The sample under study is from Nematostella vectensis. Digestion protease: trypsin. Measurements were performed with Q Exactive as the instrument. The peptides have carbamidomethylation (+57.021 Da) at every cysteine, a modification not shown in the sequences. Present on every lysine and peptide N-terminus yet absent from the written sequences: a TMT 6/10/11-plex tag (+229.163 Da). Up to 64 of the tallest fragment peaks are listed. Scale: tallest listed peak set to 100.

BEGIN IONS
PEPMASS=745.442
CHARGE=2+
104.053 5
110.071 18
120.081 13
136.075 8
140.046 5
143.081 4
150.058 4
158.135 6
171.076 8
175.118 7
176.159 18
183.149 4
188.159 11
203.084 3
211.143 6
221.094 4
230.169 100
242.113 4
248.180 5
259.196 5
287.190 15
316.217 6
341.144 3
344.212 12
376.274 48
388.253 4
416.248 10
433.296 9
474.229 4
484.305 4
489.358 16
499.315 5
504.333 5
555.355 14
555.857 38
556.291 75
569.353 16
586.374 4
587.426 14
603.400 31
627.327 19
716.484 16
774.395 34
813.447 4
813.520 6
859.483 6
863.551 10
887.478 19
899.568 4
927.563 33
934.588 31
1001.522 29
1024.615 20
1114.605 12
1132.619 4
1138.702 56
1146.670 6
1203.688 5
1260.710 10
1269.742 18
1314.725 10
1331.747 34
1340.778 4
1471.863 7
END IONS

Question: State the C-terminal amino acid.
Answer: K, lysine.

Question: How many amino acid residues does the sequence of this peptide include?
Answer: It has 10 residues.

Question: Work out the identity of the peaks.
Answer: y1 = 376.274; y2 = 489.358; y3 = 603.400; y4 = 716.484; y5 = 863.551; y6 = 934.588; y8 = 1146.670; y9 = 1203.688; b1 = 287.190; b2 = 344.212; b4 = 556.291; b5 = 627.327; b6 = 774.395; b7 = 887.478; b8 = 1001.522; b9 = 1114.605; y3-NH3 = 586.374; a1 = 259.196; a2 = 316.217; a7 = 859.483; internal-GPDA = 341.144; Imm-F = 120.081; cleaved tag = 230.169

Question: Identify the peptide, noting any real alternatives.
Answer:
* GGPDAFINIK: 0.99